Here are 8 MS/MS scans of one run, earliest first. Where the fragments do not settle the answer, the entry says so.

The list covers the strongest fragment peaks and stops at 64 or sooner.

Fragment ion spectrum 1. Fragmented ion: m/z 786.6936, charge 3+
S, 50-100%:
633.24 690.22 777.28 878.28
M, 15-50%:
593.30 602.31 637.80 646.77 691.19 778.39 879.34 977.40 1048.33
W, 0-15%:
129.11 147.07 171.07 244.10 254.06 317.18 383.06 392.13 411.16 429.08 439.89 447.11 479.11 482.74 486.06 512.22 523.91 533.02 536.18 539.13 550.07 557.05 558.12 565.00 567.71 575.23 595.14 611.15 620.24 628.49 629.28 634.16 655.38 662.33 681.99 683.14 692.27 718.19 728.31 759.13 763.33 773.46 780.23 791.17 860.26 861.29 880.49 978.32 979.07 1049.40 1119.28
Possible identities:
- SSSGGAGASTGSGTSSAAVTSGPGSGSTK (99%)
Modified residues: none | Share of listed intensity explained: 67% | Bond coverage: 16 of 28 | Neutral mass: 2357.059 Da
Labelled peaks: 129.11: y1-H2O | 147.07: y1 | 244.10: b3-H2O | 392.13: y4 | 429.08: b6-H2O | 447.11: b6 | 479.11: y5 | 486.06: b7-H2O | 533.02: b14++ | 536.18: y6 | 557.05: b8-H2O | 567.71: b15-H2O++ | 575.23: b8 | 611.15: b16-H2O++ | 620.24: b16++ | 633.24: y7 | 634.16: y7 isotope | 646.77: b17-H2O++ | 662.33: b9 | 690.22: y8 | 763.33: b10 | 777.28: y9 | 778.39: y9 isotope | 791.17: b20++ | 860.26: y10-H2O | 878.28: y10 | 879.34: y10 isotope | 977.40: y11 | 978.32: y11 isotope | 1048.33: y12 | 1049.40: y12 isotope

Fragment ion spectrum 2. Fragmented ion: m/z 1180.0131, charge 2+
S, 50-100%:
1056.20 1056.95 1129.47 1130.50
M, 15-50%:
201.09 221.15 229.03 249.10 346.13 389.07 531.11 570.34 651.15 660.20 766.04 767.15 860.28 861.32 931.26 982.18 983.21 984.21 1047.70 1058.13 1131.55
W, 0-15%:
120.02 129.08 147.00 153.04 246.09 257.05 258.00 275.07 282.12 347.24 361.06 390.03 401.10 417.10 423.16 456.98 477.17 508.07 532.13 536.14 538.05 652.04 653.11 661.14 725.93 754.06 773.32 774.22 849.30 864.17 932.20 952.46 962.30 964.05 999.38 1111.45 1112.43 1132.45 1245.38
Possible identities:
- TFPMC[Carbamidomethyl]FDDTDPTASLENAAQK (99%)
Modified residues: carbamidomethylation on C5 | Share of listed intensity explained: 36% | Bond coverage: 11 of 20 | Neutral mass: 2358.012 Da
Labelled peaks: 120.02: imm F | 129.08: y1-H2O | 147.00: y1 | 221.15: a2 | 249.10: b2 | 257.05: y2-H2O | 258.00: y2-NH3 | 275.07: y2 | 346.13: y3 or b3 | 417.10: y4 | 477.17: b4 | 531.11: y5 | 532.13: y5 isotope | 660.20: y6 | 766.04: b6-H2O | 773.32: y7 | 860.28: y8 | 931.26: y9 | 1056.20: y19++ | 1111.45: y11-H2O | 1112.43: y11-NH3 | 1129.47: y11

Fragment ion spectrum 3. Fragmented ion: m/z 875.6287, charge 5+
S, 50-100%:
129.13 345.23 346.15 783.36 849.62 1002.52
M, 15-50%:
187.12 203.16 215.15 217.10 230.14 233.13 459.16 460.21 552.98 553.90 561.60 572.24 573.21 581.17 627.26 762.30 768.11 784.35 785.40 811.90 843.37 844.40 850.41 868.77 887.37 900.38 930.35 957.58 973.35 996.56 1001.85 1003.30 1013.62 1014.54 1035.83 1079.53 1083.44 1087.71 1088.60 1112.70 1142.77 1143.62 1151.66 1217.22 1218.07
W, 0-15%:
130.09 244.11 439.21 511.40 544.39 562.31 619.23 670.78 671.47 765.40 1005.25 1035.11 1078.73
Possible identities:
- NDKPGPNSQTTMVSEEIIMQFLNSKEDEKANDPLLDPTK (99%)
Modified residues: none | Share of listed intensity explained: 44% | Bond coverage: 12 of 38 | Neutral mass: 4373.107 Da
Labelled peaks: 129.13: y1-H2O | 230.14: b2 or y2-H2O | 345.23: y3 | 765.40: y7-H2O | 783.36: y7 | 784.35: y7 isotope | 811.90: y21+++ | 849.62: y22+++ | 887.37: y23+++ | 930.35: y24+++ | 957.58: y17++ | 973.35: y25+++ | 1002.52: y26+++ | 1083.44: y10 | 1087.71: y19++ | 1151.66: y20++ | 1217.22: y21++

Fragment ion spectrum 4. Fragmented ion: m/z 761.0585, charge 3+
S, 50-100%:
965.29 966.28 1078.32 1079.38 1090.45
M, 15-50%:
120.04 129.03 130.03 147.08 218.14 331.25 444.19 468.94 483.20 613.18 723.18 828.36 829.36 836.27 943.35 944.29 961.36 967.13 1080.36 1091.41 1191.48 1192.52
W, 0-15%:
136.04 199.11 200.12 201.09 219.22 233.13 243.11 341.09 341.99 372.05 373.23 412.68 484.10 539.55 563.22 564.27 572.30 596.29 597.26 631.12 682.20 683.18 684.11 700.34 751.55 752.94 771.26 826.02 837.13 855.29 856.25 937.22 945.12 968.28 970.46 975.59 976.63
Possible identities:
- RYQDC[Carbamidomethyl]LELLFDGAQQLIAK (99%)
Modified residues: carbamidomethylation on C5 | Share of listed intensity explained: 61% | Bond coverage: 14 of 18 | Neutral mass: 2280.154 Da
Labelled peaks: 120.04: imm F | 129.03: a1 or y1-H2O | 136.04: imm Y | 147.08: y1 | 218.14: y2 | 331.25: y3 | 444.19: y4 | 483.20: b7++ | 539.55: b8++ | 563.22: b4 | 572.30: y5 | 596.29: b9++ | 700.34: y6 | 723.18: b5 | 828.36: y8 | 829.36: y8 isotope | 836.27: b6 | 837.13: b6 isotope | 855.29: b14++ | 943.35: y9 | 965.29: b7 | 966.28: b7 isotope | 1078.32: b8 | 1090.45: y10 | 1091.41: y10 isotope | 1191.48: b9 | 1192.52: b9 isotope

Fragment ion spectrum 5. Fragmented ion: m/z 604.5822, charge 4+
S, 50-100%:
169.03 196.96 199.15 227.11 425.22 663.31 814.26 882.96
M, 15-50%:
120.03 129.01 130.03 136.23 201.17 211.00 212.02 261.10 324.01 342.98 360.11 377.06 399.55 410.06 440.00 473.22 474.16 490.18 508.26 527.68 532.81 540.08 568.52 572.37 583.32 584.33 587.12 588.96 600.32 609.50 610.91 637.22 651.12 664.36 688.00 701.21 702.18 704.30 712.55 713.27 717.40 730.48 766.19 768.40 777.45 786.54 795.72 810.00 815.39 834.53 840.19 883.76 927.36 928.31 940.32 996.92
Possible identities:
- LLPVLDPNEVC[Carbamidomethyl]THLLEVLNAR (99%)
Modified residues: carbamidomethylation on C11 | Share of listed intensity explained: 50% | Bond coverage: 17 of 20 | Neutral mass: 2414.300 Da
Labelled peaks: 199.15: a2 | 227.11: b2 | 324.01: b3 | 342.98: y3-NH3 | 360.11: y3 | 473.22: y4 | 532.81: y9++ | 572.37: y5 | 583.32: y10++ | 588.96: y15+++ | 600.32: prec-H2O++++ | 651.12: b6 | 663.31: y11++ | 701.21: y6 | 702.18: y6 isotope | 713.27: y12++ | 768.40: y20+++ or y13-H2O++ | 777.45: y13++ | 814.26: y7 | 815.39: y7 isotope | 834.53: y14++ | 882.96: y15++ | 927.36: y8 | 928.31: y8 isotope | 940.32: y16++ | 996.92: y17++

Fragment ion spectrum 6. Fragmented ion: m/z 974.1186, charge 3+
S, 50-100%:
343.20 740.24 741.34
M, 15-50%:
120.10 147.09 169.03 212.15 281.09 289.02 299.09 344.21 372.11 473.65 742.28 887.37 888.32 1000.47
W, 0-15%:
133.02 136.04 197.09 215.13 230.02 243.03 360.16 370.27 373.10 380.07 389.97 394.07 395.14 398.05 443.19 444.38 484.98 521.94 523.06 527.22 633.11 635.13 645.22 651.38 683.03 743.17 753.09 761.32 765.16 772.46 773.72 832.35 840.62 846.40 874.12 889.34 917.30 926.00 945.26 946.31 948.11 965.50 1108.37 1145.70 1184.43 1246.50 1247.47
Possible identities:
- IEELC[Carbamidomethyl]TGAAYC[Carbamidomethyl]QFMDMLFPNSVPVK (99%)
Modified residues: carbamidomethylation on C5 and carbamidomethylation on C11 | Share of listed intensity explained: 42% | Bond coverage: 12 of 24 | Neutral mass: 2919.334 Da
Labelled peaks: 120.10: imm F | 136.04: imm Y | 147.09: y1 | 215.13: a2 | 243.03: b2 | 343.20: y3 | 372.11: b3 | 444.38: y8++ | 645.22: b5 | 740.24: y7 | 772.46: b13++ | 887.37: y8 | 917.30: a9 | 945.26: b9 | 1000.47: y9 | 1108.37: b10 | 1246.50: y11 | 1247.47: y11 isotope

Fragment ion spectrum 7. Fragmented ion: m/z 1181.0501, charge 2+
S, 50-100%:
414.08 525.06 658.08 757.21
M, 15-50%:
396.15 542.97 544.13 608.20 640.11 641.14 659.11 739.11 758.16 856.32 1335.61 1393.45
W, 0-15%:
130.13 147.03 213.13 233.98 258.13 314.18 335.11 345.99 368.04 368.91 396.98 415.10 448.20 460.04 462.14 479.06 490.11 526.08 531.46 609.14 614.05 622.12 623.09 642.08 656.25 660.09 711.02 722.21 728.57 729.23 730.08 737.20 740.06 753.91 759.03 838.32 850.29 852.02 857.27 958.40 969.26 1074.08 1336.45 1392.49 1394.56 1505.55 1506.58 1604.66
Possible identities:
- [Gln->pyro-Glu]-QSNTEDVVLGPMQELEC[Carbamidomethyl]LTSK (99%)
Modified residues: cyclisation to pyroglutamate on the N-terminus and carbamidomethylation on C17 | Share of listed intensity explained: 77% | Bond coverage: 14 of 20 | Neutral mass: 2360.086 Da
Labelled peaks: 130.13: y1-NH3 | 147.03: y1 | 233.98: y2 | 335.11: y3 | 396.15: b4-H2O | 414.08: b4 | 415.10: b4 isotope | 448.20: y4 | 525.06: b5-H2O | 542.97: b5 | 544.13: b5 isotope | 608.20: y5 | 609.14: y5 isotope | 640.11: b6-H2O | 658.08: b6 | 659.11: b6 isotope | 729.23: a7 | 737.20: y6 | 739.11: b7-H2O | 740.06: b7-H2O isotope | 757.21: b7 | 758.16: b7 isotope | 838.32: b8-H2O | 850.29: y7 | 856.32: b8 | 857.27: b8 isotope | 969.26: b9 | 1335.61: y11 | 1336.45: y11 isotope | 1392.49: y12 | 1505.55: y13 | 1506.58: y13 isotope | 1604.66: y14

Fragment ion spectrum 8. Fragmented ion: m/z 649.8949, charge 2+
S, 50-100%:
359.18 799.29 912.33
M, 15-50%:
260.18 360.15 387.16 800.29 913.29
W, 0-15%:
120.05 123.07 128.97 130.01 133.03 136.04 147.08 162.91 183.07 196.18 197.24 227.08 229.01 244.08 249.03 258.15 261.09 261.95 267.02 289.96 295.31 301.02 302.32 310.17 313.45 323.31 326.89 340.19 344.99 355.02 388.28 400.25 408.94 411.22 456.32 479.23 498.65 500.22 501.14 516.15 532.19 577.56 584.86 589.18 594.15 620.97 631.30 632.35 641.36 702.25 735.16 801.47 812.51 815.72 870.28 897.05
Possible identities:
- EWAIKQGILLK (65%)
Neutral mass: 1297.775 Da
Labelled peaks: 130.01: y1-NH3 | 147.08: y1 | 260.18: y2 | 359.18: a3 | 387.16: b3 | 388.28: b3 isotope | 400.25: y7++ | 500.22: b4 | 501.14: b4 isotope | 799.29: y7 | 800.29: y7 isotope

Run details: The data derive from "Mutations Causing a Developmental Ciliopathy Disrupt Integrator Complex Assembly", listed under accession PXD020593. The study covers Drosophila melanogaster and Homo sapiens. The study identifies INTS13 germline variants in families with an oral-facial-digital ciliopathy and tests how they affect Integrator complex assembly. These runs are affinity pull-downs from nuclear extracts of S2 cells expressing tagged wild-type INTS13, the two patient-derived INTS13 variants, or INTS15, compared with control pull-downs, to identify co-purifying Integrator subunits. Recorded for this sample: strain: S2. For digestion, trypsin was used. The instrument used was Orbitrap Fusion. Fragment m/z values are accurate only to about 0.5.